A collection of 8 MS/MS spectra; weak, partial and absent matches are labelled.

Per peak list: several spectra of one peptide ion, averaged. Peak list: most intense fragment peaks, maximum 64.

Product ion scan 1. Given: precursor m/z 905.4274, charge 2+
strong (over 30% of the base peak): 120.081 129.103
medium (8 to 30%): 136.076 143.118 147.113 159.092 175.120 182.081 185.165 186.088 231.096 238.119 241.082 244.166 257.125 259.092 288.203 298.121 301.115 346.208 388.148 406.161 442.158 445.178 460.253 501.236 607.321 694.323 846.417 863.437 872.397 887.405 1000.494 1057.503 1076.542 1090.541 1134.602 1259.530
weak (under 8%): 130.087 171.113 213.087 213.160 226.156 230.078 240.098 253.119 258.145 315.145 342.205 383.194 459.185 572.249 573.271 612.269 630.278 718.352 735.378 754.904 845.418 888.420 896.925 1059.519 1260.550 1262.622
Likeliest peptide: AVKPMSEWQLSDNAAY - fairly confident, 90%
Peak identities: 136.076 [immonium Y], 143.118 [a2], 159.092 [immonium W], 171.113 [b2], 182.081 [y1], 253.119 [y2], 896.925 [prec-NH3++], 1057.503 [b9]

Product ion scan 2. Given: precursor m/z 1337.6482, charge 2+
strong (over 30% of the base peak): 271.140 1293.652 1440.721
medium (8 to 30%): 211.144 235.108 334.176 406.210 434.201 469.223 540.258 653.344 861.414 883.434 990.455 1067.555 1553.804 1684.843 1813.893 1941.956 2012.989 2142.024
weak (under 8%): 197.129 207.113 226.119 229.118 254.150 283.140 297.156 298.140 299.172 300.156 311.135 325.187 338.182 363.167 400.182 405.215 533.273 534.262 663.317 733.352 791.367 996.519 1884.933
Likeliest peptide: AQAYVEAGAEMLFPEAITELAMYR - confident, 99%
Peak identities: 207.113 [internal-AY-CO], 229.118 [internal-VE], 235.108 [internal-AY], 271.140 [b3], 298.140 [internal-PEA], 300.156 [internal-VEA], 334.176 [internal-AYV], 338.182 [y2], 363.167 [internal-QAY], 406.210 [a4], 434.201 [b4], 469.223 [y3], 533.273 [b5], 540.258 [y4], 653.344 [y5], 733.352 [b7], 861.414 [b9], 883.434 [y7], 990.455 [b10], 996.519 [y8], 1067.555 [y9], 1293.652 [y11], 1440.721 [y12], 1553.804 [y13], 1684.843 [y14], 1813.893 [y15], 1884.933 [y16], 1941.956 [y17], 2012.989 [y18], 2142.024 [y19]

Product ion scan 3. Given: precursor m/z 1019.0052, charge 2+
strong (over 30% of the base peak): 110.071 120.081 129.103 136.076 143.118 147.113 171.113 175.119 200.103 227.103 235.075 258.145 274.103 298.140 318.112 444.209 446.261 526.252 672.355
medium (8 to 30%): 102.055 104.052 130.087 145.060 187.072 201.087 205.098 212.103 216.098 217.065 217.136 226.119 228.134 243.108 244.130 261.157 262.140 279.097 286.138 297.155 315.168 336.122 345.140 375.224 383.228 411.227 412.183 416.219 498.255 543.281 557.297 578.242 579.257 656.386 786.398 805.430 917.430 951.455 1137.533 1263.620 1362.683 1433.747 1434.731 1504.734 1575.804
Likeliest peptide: AVSGEVLMLGYMNPEALDK - confident, 99%
Peak identities: 102.055 [immonium E], 104.052 [immonium M], 129.103 [y1-H2O], 130.087 [y1-NH3], 136.076 [immonium Y], 143.118 [a2], 147.113 [y1], 171.113 [b2], 244.130 [y2-H2O], 258.145 [b3], 262.140 [y2], 274.103 [internal-SGE], 286.138 [internal-GEV], 297.155 [b4-H2O], 298.140 [internal-PEA], 315.168 [b4], 375.224 [y3], 411.227 [internal-PEAL], 412.183 [internal-NPEA], 416.219 [a5], 444.209 [b5], 446.261 [y4], 526.252 [internal-PEALD], 543.281 [b6], 557.297 [y5-H2O], 672.355 [y6], 786.398 [y7], 917.430 [y8], 1137.533 [y10], 1575.804 [y14-H2O]

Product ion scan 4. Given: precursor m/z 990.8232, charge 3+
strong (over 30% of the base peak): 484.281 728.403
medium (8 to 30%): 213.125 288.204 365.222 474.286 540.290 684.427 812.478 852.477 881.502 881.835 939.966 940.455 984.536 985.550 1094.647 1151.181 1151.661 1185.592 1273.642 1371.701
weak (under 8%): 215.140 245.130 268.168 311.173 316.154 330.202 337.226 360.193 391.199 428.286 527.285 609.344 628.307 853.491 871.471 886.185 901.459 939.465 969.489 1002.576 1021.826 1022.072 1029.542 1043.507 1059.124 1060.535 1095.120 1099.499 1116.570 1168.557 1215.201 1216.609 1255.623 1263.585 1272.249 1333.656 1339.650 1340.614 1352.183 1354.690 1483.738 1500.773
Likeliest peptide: AQNSNLNSDQLATLQVSN(+0.98)SGDQPLWLR - tentative, 45%; AQNSNLN(+0.98)SDQLATLQVSNSGDQPLWLR - doubtful, 35%
The doubt is over which residue is modified.
Peak identities under the best match: 288.204 [y2], 474.286 [y3], 527.285 [y9-H2O++], 628.307 [b6], 684.427 [y5], 812.478 [y6], 984.536 [y8], 985.550 [y8 isotope], 1168.557 [b11-NH3], 1185.592 [b11], 1255.623 [y11-H2O], 1273.642 [y11], 1339.650 [b13-H2O], 1340.614 [b13-NH3], 1354.690 [y12-H2O], 1483.738 [y13-NH3], 1500.773 [y13]

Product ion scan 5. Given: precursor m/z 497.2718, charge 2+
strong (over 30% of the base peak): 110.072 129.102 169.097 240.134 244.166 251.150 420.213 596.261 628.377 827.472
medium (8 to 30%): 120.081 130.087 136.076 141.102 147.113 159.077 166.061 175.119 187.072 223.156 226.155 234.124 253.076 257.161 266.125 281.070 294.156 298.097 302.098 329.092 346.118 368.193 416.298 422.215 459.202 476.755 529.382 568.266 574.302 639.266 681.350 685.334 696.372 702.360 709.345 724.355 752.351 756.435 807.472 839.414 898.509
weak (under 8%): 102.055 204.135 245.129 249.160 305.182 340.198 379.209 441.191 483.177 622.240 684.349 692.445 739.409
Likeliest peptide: DADYLIKR - fairly confident, 90%
Peak identities: 136.076 [immonium Y], 159.077 [a2], 175.119 [y1], 187.072 [b2], 302.098 [b3], 416.298 [y3], 529.382 [y4], 692.445 [y5], 807.472 [y6]

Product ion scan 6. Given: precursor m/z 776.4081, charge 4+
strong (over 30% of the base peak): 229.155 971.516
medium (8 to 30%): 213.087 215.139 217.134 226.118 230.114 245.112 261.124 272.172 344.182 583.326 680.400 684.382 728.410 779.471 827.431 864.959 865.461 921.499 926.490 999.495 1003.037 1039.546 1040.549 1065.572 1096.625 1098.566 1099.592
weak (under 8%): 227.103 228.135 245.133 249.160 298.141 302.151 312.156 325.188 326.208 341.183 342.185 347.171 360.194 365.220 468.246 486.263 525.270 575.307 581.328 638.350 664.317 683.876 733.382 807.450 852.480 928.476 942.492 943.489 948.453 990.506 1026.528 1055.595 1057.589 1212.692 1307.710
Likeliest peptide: AQFPALQDAGVYLDSAATALKPEAVVEATR - fairly confident, 90%
Peak identities: 228.135 [internal-AGV], 230.114 [y4-NH3++], 298.141 [internal-PEA], 347.171 [b3], 486.263 [y9++], 525.270 [internal-PALQD], 575.307 [y5], 683.876 [y13-H2O++], 684.382 [y13-NH3++], 728.410 [y14++], 807.450 [y16++], 864.959 [y17++], 865.461 [y17++ isotope], 921.499 [y18++], 971.516 [y9], 999.495 [b10], 1003.037 [y19++], 1098.566 [b11], 1099.592 [y10], 1212.692 [y11]

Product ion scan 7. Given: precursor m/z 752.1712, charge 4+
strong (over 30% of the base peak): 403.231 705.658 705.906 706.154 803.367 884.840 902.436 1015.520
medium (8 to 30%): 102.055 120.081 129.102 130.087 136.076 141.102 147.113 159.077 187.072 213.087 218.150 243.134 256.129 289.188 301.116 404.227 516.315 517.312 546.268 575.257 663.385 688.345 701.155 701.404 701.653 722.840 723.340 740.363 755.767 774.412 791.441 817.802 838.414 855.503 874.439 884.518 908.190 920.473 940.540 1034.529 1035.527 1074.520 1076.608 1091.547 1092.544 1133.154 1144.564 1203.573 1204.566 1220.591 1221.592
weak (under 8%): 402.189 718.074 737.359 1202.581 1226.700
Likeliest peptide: DAPASISVITQEDLQRKPVQNLKDVLK - fairly confident, 90%
Peak identities: 102.055 [immonium E], 129.102 [y1-H2O], 130.087 [y1-NH3], 147.113 [y1], 159.077 [a2], 187.072 [b2], 256.129 [a3], 705.658 [y25++++], 705.906 [y25++++ isotope], 706.154 [y25++++ 2nd isotope], 718.074 [y18+++], 755.767 [y19+++], 817.802 [y21+++], 855.503 [y22+++], 884.518 [y23+++], 884.840 [y23+++ isotope], 908.190 [y24+++], 940.540 [y25+++], 1076.608 [y18++], 1133.154 [y19++]

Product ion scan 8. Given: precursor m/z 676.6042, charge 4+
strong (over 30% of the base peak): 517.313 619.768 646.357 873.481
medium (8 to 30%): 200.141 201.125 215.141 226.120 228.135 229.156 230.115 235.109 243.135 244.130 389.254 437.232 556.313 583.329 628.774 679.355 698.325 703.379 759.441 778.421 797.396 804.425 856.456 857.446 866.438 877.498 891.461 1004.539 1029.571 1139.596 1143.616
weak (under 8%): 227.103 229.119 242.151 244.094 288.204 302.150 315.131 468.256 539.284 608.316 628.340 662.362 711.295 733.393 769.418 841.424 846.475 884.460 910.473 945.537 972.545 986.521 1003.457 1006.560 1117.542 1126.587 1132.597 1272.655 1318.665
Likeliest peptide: DKLAQFTSLQADLENGVNLEQTIR - confident, 99%
Peak identities: 200.141 [internal-NL-CO], 201.125 [internal-SL], 215.141 [internal-TI], 226.120 [b2-H2O], 227.103 [b2-NH3], 228.135 [internal-NL], 229.119 [internal-DL], 230.115 [internal-QT], 242.151 [internal-LQ], 243.135 [internal-LE], 244.094 [internal-EN], 244.130 [b2], 288.204 [y2], 315.131 [internal-QAD], 389.254 [y3], 517.313 [y4], 539.284 [b5-NH3], 556.313 [b5], 628.340 [y5-H2O], 646.357 [y5], 703.379 [b6], 759.441 [y6], 804.425 [b7], 841.424 [y15-H2O++], 856.456 [y7-NH3], 857.446 [b16-H2O++], 866.438 [b16++], 873.481 [y7], 891.461 [b8], 972.545 [y8], 986.521 [b9-H2O], 1004.539 [b9], 1029.571 [y9], 1126.587 [y10-NH3], 1132.597 [b10], 1143.616 [y10], 1272.655 [y11], 1318.665 [b12]

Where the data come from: Sample: Escherichia coli. Fragmentation = HCD.